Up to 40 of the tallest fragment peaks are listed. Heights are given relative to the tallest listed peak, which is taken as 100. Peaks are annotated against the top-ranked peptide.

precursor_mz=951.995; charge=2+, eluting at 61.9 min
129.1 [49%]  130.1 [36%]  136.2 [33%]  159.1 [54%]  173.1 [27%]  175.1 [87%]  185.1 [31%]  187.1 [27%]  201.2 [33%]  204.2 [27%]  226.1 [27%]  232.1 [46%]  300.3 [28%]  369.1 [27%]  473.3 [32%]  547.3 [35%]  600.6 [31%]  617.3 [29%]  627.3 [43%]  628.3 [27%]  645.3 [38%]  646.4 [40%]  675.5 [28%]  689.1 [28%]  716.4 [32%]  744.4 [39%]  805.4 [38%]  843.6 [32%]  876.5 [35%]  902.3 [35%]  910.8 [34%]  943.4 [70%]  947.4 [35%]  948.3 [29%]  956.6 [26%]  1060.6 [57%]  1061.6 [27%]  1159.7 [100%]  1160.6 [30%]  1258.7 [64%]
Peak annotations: 175.1 = y1 +R; 805.4 = y7; 876.5 = y8 +A; 947.4 = y9 +A; 1060.6 = y10 +L; 1159.7 = y11 +V; 1258.7 = y12 +V; 645.3 = b6; 744.4 = b7 +V; 956.6 = b9 +VL; 627.3 = b6-H2O; 617.3 = a6; 716.4 = a7; 943.4 = precursor-H2O 2+; 159.1 = imm W; 1061.6 = y10 iso1; 1160.6 = y11 iso1
What it could be:
1) SFTATHVVLAAGTWGTQR - 90%
Chemical formula: C85H131N25O25
Calculated monoisotopic mass: 1901.9748 Da
Share of listed intensity explained: 52%
Bonds covered: 7 of 17
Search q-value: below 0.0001
Observed mass: 1901.975 Da

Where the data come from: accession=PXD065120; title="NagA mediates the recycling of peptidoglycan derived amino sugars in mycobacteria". organism=Mycolicibacterium smegmatis. Experimental condition: material: whole cells; medium: Middlebrook 7H9; time: mid-exponential phase (OD600 0.8); genotype: nagA deletion mutant. Protein cleavage by trypsin. Acquisition was done on Orbitrap Fusion. Fragment masses are of low resolution, good to about 0.5 m/z.